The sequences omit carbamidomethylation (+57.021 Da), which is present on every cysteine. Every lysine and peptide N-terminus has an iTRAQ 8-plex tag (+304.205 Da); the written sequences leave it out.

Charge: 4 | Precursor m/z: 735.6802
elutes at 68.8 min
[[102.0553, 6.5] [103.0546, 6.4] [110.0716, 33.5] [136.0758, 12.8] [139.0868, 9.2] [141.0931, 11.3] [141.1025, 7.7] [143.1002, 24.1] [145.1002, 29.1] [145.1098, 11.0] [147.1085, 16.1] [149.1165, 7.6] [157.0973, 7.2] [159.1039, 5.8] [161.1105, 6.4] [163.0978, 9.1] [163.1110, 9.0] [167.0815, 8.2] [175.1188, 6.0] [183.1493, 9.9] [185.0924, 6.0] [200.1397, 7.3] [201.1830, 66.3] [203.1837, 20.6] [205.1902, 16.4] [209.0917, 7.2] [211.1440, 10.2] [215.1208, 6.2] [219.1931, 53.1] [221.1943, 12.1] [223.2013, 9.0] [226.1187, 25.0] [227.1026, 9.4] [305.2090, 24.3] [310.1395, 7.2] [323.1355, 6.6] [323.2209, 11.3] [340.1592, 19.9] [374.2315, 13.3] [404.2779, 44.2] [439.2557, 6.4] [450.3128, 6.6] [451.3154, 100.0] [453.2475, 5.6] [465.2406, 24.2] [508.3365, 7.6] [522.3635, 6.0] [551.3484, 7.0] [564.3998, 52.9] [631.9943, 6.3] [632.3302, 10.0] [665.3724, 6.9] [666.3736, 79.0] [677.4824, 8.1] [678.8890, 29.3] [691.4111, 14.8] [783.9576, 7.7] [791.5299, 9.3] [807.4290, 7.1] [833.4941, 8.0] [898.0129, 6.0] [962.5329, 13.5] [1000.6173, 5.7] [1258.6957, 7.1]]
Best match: VFDE[Dehydrated]FKPLVEEPQNLIK [very likely]
Precursor error: -0.7 ppm; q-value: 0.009; Source protein: Albumin (ALB, P02768); Species: Homo sapiens
Identified fragments:
[[102.0553, 6.5] [imm. E] [103.0546, 6.4] [none] [110.0716, 33.5] [none] [136.0758, 12.8] [none] [139.0868, 9.2] [none] [141.0931, 11.3] [none] [141.1025, 7.7] [none] [143.1002, 24.1] [none] [145.1002, 29.1] [none] [145.1098, 11.0] [none] [147.1085, 16.1] [none] [149.1165, 7.6] [none] [157.0973, 7.2] [none] [159.1039, 5.8] [none] [161.1105, 6.4] [none] [163.0978, 9.1] [none] [163.1110, 9.0] [none] [167.0815, 8.2] [none] [175.1188, 6.0] [none] [183.1493, 9.9] [none] [185.0924, 6.0] [none] [200.1397, 7.3] [none] [201.1830, 66.3] [none] [203.1837, 20.6] [none] [205.1902, 16.4] [none] [209.0917, 7.2] [none] [211.1440, 10.2] [none] [215.1208, 6.2] [none] [219.1931, 53.1] [none] [221.1943, 12.1] [none] [223.2013, 9.0] [none] [226.1187, 25.0] [none] [227.1026, 9.4] [none] [305.2090, 24.3] [intact tag] [310.1395, 7.2] [none] [323.1355, 6.6] [none] [323.2209, 11.3] [none] [340.1592, 19.9] [PQN internal] [374.2315, 13.3] [none] [404.2779, 44.2] [b1+] [439.2557, 6.4] [PLVE internal] [450.3128, 6.6] [none] [451.3154, 100.0] [y1+] [453.2475, 5.6] [none] [465.2406, 24.2] [none] [508.3365, 7.6] [none] [522.3635, 6.0] [none] [551.3484, 7.0] [b2+] [564.3998, 52.9] [y2+] [631.9943, 6.3] [none] [632.3302, 10.0] [none] [665.3724, 6.9] [none] [666.3736, 79.0] [b3+] [677.4824, 8.1] [y3+] [678.8890, 29.3] [b6++] [691.4111, 14.8] [none] [783.9576, 7.7] [b8++] [791.5299, 9.3] [y4+] [807.4290, 7.1] [none] [833.4941, 8.0] [b9++] [898.0129, 6.0] [b10++] [962.5329, 13.5] [b11++] [1000.6173, 5.7] [none] [1258.6957, 7.1] [none]]

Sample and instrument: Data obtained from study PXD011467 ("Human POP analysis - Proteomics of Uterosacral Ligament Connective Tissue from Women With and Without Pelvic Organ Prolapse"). Sample source (organism): Homo sapiens. Experimental condition: material: uterosacral ligament connective tissue. Proteolysis: trypsin. Instrument used: Q Exactive.